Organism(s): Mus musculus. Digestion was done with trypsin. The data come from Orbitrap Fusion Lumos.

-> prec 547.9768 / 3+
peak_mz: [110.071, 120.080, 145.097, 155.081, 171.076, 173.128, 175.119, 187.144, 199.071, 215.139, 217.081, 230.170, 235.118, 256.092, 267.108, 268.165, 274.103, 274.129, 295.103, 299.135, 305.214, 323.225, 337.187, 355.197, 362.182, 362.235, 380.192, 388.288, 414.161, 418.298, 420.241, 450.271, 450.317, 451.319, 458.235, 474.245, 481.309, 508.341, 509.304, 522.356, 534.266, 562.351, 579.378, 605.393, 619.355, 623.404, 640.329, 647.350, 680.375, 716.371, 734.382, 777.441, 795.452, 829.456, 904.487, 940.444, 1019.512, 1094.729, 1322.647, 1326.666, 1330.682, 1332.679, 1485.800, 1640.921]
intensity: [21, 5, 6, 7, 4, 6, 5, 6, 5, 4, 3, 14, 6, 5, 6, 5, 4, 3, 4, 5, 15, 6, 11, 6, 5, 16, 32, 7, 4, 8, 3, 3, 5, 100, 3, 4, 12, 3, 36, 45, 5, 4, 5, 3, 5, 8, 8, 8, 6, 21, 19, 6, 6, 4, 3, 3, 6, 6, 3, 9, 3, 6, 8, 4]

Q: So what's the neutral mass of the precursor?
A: Computed: 1640.909 Da. Method: (m/z − 1.00728) × 3.

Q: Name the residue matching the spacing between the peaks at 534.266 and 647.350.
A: Measured gap 113.084 versus residue mass 113.084: a match to leucine or isoleucine (L/I).

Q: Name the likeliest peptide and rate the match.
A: {"IEHPGLSIGDTAK[+304.2071]": 0.99}

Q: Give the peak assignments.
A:
* 451.319 = y1
* 522.356 = y2
* 623.404 = y3
* 795.452 = y5
* 380.192 = b3
* 534.266 = b5
* 647.350 = b6
* 734.382 = b7
* 904.487 = b9
* 1019.512 = b10
* 605.393 = y3-H2O
* 777.441 = y5-H2O
* 362.182 = b3-H2O
* 716.371 = b7-H2O
* 829.456 = b8-H2O
* 215.139 = a2
* 619.355 = a6
* 155.081 = PG internal
* 199.071 = DT-H2O internal
* 217.081 = DT internal
* 235.118 = HP internal
* 256.092 = GDT-H2O internal
* 267.108 = EH internal
* 268.165 = PGL internal
* 274.103 = GDT internal
* 355.197 = PGLS internal
* 110.071 = immonium H
* 305.214 = tag ion

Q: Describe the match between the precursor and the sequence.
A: That is an error of +1.7 ppm, since the calculated m/z is 547.9759.

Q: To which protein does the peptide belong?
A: High mobility group protein B2 (Hmgb2, P30681), residues 115 to 127.

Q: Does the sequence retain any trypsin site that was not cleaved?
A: None.

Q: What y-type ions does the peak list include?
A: y1, y2, y3 and y5.